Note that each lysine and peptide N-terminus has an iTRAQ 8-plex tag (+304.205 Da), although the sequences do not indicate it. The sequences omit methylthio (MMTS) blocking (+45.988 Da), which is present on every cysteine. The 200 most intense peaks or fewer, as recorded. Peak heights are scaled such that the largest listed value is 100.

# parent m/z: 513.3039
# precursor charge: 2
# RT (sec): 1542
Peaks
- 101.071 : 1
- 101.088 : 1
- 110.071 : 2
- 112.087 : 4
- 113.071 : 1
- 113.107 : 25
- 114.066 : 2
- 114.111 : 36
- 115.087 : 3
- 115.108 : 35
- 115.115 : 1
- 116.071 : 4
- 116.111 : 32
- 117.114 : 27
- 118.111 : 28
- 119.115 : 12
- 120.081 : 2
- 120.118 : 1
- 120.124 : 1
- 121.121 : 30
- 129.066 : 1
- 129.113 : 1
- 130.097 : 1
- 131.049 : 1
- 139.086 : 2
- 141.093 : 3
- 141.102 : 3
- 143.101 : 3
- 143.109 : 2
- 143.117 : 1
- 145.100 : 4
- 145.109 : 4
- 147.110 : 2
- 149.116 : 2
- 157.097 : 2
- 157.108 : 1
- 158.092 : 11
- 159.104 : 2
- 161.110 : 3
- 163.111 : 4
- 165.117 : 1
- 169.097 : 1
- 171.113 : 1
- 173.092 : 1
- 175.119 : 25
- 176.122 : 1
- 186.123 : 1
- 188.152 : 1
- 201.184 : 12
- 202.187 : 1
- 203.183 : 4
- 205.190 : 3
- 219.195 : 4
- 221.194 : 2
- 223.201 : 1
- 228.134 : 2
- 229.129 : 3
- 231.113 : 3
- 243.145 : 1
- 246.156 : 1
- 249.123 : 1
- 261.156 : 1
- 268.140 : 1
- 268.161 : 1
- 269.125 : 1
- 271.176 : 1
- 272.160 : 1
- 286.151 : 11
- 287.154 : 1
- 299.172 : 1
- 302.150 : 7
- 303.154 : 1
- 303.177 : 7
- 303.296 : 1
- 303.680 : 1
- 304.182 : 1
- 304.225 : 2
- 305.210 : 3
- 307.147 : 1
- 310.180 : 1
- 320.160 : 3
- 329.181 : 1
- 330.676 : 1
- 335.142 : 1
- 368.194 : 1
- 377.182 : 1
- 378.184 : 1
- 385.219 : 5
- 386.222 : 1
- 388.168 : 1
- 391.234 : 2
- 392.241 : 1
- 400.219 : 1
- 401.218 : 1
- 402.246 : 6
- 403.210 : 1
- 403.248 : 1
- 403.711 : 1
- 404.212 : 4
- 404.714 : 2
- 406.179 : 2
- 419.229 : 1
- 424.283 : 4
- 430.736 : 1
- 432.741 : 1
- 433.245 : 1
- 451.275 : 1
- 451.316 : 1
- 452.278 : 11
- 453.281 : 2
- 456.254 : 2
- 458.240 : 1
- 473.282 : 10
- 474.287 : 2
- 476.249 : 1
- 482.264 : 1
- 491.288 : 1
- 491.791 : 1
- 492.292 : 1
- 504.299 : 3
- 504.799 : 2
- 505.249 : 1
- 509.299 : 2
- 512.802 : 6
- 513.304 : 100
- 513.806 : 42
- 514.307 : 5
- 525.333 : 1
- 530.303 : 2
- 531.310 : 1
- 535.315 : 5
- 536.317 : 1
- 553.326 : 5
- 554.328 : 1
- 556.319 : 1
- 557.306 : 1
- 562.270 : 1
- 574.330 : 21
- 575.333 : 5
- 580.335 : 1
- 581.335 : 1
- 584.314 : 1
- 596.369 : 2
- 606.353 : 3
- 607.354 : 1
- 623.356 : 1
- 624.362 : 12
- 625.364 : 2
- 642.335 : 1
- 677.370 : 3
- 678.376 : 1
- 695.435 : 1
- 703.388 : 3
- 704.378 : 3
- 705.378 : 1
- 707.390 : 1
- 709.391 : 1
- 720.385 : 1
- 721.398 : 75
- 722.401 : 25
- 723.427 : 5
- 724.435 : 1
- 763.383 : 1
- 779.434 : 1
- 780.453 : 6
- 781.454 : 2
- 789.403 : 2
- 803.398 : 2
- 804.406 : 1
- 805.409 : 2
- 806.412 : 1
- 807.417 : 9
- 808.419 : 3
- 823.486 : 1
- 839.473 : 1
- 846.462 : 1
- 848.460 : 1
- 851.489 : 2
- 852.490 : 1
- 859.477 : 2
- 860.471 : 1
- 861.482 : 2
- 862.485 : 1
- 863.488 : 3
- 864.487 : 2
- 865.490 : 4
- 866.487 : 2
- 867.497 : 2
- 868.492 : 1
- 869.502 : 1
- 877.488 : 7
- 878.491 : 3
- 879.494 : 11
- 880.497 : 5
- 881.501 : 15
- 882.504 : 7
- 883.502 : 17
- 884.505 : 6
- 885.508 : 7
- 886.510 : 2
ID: FTAVGAR
How sure: confident
Lower-ranked matches: none
Mods: only the fixed ones
Formula: C39[13C]7H76N13[15N]O12
Precursor mass error: -3.9 ppm
Bonds covered: 6 of 6
Residues whose order the peaks leave open: none
Matched peaks:
175.12 → y1
246.16 → y2
303.18 → y3
402.25 → y4
473.28 → y5
574.33 → y6
452.28 → b1
553.33 → b2
624.36 → b3
723.43 → b4
780.45 → b5
851.49 → b6
157.11 → y1-H2O
158.09 → y1-NH3
229.13 → y2-NH3
286.15 → y3-NH3
385.22 → y4-NH3
456.25 → y5-NH3
556.32 → y6-H2O
557.31 → y6-NH3
535.32 → b2-H2O
606.35 → b3-H2O
424.28 → a1
525.33 → a2
596.37 → a3
695.44 → a4
504.30 → prec-H2O²⁺
513.30 → prec²⁺
228.13 → internal-AVG
272.16 → internal-TAV
299.17 → internal-AVGA
329.18 → internal-TAVG
112.09 → immonium R-NH3
129.11 → immonium R
305.21 → whole tag
113.11 → tag reporter
114.11 → tag reporter
115.11 → tag reporter
115.12 → tag reporter
116.11 → tag reporter
117.11 → tag reporter
118.11 → tag reporter
119.12 → tag reporter
120.12 → tag reporter
121.12 → tag reporter
176.12 → y1 13C
287.15 → y3-NH3 13C
304.18 → y3 13C
386.22 → y4-NH3 13C
403.25 → y4 13C
453.28 → b1 13C
474.29 → y5 13C
504.80 → prec-H2O²⁺ 13C
513.81 → prec²⁺ 13C
514.31 → prec²⁺ 13C2
536.32 → b2-H2O 13C
554.33 → b2 13C
575.33 → y6 13C
607.35 → b3-H2O 13C
625.36 → b3 13C
724.44 → b4 13C
781.45 → b5 13C
852.49 → b6 13C

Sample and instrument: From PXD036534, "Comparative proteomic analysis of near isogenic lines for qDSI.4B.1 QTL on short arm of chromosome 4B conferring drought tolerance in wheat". Organism: Triticum aestivum. Sample conditions: strain: near-isogenic line pair qDSI.4B.1-8; material: flag leaf; time: 7 days after anthesis; fraction: 8. Proteolysis: trypsin. The instrument was Q Exactive HF.